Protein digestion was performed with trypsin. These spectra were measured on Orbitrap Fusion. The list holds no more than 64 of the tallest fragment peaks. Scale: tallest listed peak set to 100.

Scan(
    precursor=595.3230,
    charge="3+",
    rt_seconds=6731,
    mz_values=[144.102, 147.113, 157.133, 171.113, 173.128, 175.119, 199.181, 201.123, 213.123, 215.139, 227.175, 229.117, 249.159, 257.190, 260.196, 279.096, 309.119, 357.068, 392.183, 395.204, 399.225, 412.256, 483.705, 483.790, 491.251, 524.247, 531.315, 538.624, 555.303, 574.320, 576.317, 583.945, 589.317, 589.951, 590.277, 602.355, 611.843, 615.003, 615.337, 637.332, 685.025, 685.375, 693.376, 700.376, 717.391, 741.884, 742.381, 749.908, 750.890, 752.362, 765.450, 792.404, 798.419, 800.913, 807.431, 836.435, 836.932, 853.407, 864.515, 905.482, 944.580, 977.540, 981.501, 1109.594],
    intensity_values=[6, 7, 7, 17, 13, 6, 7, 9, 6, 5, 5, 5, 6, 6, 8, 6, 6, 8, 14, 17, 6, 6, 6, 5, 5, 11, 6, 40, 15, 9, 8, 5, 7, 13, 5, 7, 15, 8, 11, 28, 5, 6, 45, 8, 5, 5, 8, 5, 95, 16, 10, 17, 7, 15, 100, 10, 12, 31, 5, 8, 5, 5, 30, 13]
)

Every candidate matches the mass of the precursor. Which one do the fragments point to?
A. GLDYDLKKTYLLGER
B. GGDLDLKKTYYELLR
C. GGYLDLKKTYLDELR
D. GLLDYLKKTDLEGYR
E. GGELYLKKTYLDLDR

D, namely GLLDYLKKTDLEGYR. b and y ion matches: 4 for A, 1 for B, 1 for C, 17 for D and 2 for E.

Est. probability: 99%
Peak annotations: y13(2+) at 807.431, y12(2+) at 750.890, y11(2+) at 693.376, y13(3+) at 538.624, y7 at 853.407, y8 at 981.501, y5 at 637.332, y3 at 395.204, b2 at 171.113, y6 at 752.362, y9(2+) at 555.303, y10(2+) at 611.843, LDY internal at 392.183, y9 at 1109.594, y4 at 524.247, b10(2+) at 574.320, LD-CO internal at 201.123, y14(3+) at 576.317, y12-NH3(2+) at 742.381, LL-CO internal at 199.181, y13-H2O(2+) at 798.419, prec-H2O(3+) at 589.317, y1 at 175.119, b4 at 399.225, DY internal at 279.096, y12-H2O(2+) at 741.884, y8(2+) at 491.251, LL internal at 227.175, LD internal at 229.117